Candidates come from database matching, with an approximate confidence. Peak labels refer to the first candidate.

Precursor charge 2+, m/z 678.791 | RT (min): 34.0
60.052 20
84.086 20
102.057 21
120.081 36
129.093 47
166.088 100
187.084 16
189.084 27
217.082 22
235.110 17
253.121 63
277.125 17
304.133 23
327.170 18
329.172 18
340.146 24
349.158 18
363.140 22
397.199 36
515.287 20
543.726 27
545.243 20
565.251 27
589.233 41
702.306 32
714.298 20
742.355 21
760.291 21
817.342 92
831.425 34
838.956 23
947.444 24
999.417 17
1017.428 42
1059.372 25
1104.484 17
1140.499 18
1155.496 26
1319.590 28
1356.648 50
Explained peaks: y1 +F (166.088), y2 +S (253.121), y3 +S (340.146), y10 (1140.499), b2 +SE (217.082), b7 (817.342), b9 +AE (1017.428), b10 +S (1104.484), y2-H2O (235.110), b3-H2O (327.170), b9-H2O (999.417), b10-H2O++ (543.726), a2 (189.084), F immonium (120.081)
Peptide call: SEKEDIDAESSF
Est. probability: 90%
Close rivals: none found
Chemical formula: C56H85N13O26
Matched intensity: 44%
Protein: Cullin-2 (CUL2, Q13617)
Protein's organism: Homo sapiens
Neutral mass: 1355.567 Da

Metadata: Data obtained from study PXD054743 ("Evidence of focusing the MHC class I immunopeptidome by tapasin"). Source species: Homo sapiens. Sample details: strain: LCL 721.220; material: B-lymphoblast cell line; genotype: HLA-B*44:02 with tapasin; extract: MHC class I immunoaffinity purified peptides, acid eluted; fraction: 2. Digestion: none; peptides measured without protease treatment. Data were collected on TripleTOF 5600.